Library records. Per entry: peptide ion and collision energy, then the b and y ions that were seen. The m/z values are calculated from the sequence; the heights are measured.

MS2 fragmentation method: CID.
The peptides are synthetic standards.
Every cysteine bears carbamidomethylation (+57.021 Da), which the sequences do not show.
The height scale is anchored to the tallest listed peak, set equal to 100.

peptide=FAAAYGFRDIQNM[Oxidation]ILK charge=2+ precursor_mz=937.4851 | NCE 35
• 290.150;9 "b3"
• 361.187;7 "b4"
• 373.281;17 "y3"
• 442.724;2 "b8^2+"
• 520.316;6 "y4"
• 524.250;17 "b5"
• 581.272;9 "b6"
• 620.809;3 "b11^2+"
• 634.359;17 "y5"
• 647.353;4 "y10^2+"
• 675.864;7 "y11^2+"
• 677.831;31 "b12^2+"
• 728.340;16 "b7"
• 751.348;100 "b13^2+"
• 757.395;23 "y12^2+"
• 762.418;26 "y6"
• 792.914;19 "y13^2+"
• 807.890;23 "b14^2+"
• 828.432;18 "y14^2+"
• 863.951;31 "y15^2+"
• 875.502;66 "y7"
• 884.441;37 "b8"
• 990.529;23 "y8"
• 999.468;81 "b9"
• 1112.552;58 "b10"
• 1146.630;3 "y9"
• 1240.611;62 "b11"
• 1293.698;6 "y10"
• 1350.720;13 "y11"
• 1354.654;22 "b12"
• 1501.689;7 "b13"
• 1513.783;8 "y12"
• 1584.820;6 "y13"
• 1614.773;45 "b14"
• 1727.857;17 "b15"

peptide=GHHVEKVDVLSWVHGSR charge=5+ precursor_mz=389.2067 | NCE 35
• 175.119;1 "y1"
• 187.424;3 "b5^3+"
• 195.088;4 "b2"
• 228.619;14 "y4^2+"
• 262.151;1 "y2"
• 276.809;5 "y7^3+"
• 278.154;11 "y5^2+"
• 280.632;3 "b5^2+"
• 301.487;34 "b8^3+"
• 314.503;14 "y8^3+"
• 319.172;23 "y3"
• 332.147;4 "b3"
• 334.510;17 "b9^3+"
• 347.526;4 "y9^3+"
• 371.193;20 "y6^2+"
• 372.205;15 "b10^3+"
• 394.214;3 "b7^2+"
• 401.216;2 "b11^3+"
• 414.709;100 "y7^2+"
• 431.215;2 "b4"
• 451.728;12 "b8^2+"
• 456.231;22 "y4"
• 461.589;1 "y12^3+"
• 463.242;4 "b12^3+"
• 471.251;26 "y8^2+"
• 501.262;47 "b9^2+"
• 504.604;4 "y13^3+"
• 520.785;21 "y9^2+"
• 537.626;4 "y14^3+"
• 555.300;13 "y5"
• 557.804;3 "b10^2+"
• 560.258;4 "b5"
• 560.958;1 "b15^3+"
• 578.299;2 "y10^2+"
• 601.320;2 "b11^2+"
• 694.359;2 "b12^2+"
• 741.379;1 "y6"
• 828.411;1 "y7"

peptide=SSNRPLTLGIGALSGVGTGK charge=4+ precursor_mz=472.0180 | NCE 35
• 175.071;2 "b2"
• 303.166;4 "y7^2+"
• 328.180;2 "b6^2+"
• 359.708;2 "y8^2+"
• 362.203;4 "y4"
• 378.704;5 "b7^2+"
• 435.246;14 "b8^2+"
• 461.272;3 "y5"
• 463.756;100 "b9^2+"
• 508.790;13 "y12^2+"
• 518.293;7 "y6"
• 520.298;4 "b10^2+"
• 542.268;3 "b5"
• 548.809;7 "b11^2+"
• 565.332;14 "y13^2+"
• 571.000;2 "y18^3+"
• 584.328;44 "b12^2+"
• 600.011;1 "y19^3+"
• 605.325;8 "y7"
• 640.870;14 "b13^2+"
• 655.352;2 "b6"
• 684.386;5 "b14^2+"
• 712.896;7 "b15^2+"
• 756.400;1 "b7"

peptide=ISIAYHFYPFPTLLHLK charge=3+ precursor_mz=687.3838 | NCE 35
• 260.197;2 "y2"
• 385.245;1 "b4"
• 397.256;2 "y3"
• 411.266;43 "y7^2+"
• 484.800;5 "y8^2+"
• 498.253;4 "b8^2+"
• 510.340;6 "y4"
• 533.326;26 "y9^2+"
• 546.779;8 "b9^2+"
• 548.308;2 "b5"
• 614.858;6 "y10^2+"
• 620.313;41 "b10^2+"
• 623.424;8 "y5"
• 668.840;5 "b11^2+"
• 719.364;2 "b12^2+"
• 724.472;11 "y6"
• 756.922;8 "y12^2+"
• 775.906;1 "b13^2+"
• 821.524;100 "y7"
• 832.435;4 "b7"
• 838.453;12 "y13^2+"
• 873.972;36 "y14^2+"
• 900.977;3 "b15^2+"
• 930.514;33 "y15^2+"
• 957.519;4 "b16^2+"
• 968.593;5 "y8"
• 974.030;29 "y16^2+"
• 995.499;22 "b8"
• 1065.646;12 "y9"
• 1228.709;2 "y10"
• 1239.620;19 "b10"

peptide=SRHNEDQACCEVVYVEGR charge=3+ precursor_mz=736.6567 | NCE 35
• 232.140;8 "y2"
• 244.140;5 "b2"
• 312.646;1 "b5^2+"
• 361.183;14 "y3"
• 361.695;3 "y6^2+"
• 370.160;3 "b6^2+"
• 381.199;3 "b3"
• 434.189;14 "b7^2+"
• 460.251;27 "y4"
• 469.707;20 "b8^2+"
• 495.242;5 "b4"
• 549.723;15 "b9^2+"
• 555.766;5 "y9^2+"
• 623.315;84 "y5"
• 624.285;36 "b5"
• 629.738;17 "b10^2+"
• 635.781;12 "y10^2+"
• 671.300;3 "y11^2+"
• 694.259;53 "b11^2+"
• 722.383;84 "y6"
• 739.312;3 "b6"
• 743.794;35 "b12^2+"
• 793.328;100 "b13^2+"
• 821.452;37 "y7"
• 857.364;1 "y14^2+"
• 867.370;11 "b7"
• 874.859;45 "b14^2+"
• 914.385;1 "y15^2+"
• 924.394;28 "b15^2+"
• 938.407;18 "b8"
• 950.494;18 "y8"
• 982.915;11 "y16^2+"
• 988.915;22 "b16^2+"
• 1017.426;2 "b17^2+"
• 1098.438;7 "b9"
• 1110.525;17 "y9"
• 1270.555;8 "y10"
• 1341.593;2 "y11"
• 1387.511;1 "b11"

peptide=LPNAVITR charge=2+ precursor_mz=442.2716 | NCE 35
• 211.144;5 "b2"
• 276.167;3 "y2"
• 325.187;2 "b3"
• 337.203;2 "y6^2+"
• 385.730;100 "y7^2+"
• 389.251;13 "y3"
• 396.224;5 "b4"
• 488.319;13 "y4"
• 495.293;3 "b5"
• 559.356;8 "y5"
• 673.399;21 "y6"
• 770.452;5 "y7"

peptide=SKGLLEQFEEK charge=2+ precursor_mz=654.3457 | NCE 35
• 216.134;13 "b2"
• 273.156;1 "b3"
• 276.155;10 "y2"
• 386.240;8 "b4"
• 405.187;5 "y6^2+"
• 405.198;4 "y3"
• 499.324;15 "b5"
• 516.772;7 "b9^2+"
• 518.271;1 "y8^2+"
• 552.266;13 "y4"
• 610.830;11 "y10^2+"
• 628.366;14 "b6"
• 680.325;14 "y5"
• 756.425;6 "b7"
• 809.368;48 "y6"
• 903.493;8 "b8"
• 922.452;50 "y7"
• 1032.536;28 "b9"
• 1035.536;12 "y8"
• 1092.557;100 "y9"
• 1161.579;15 "b10"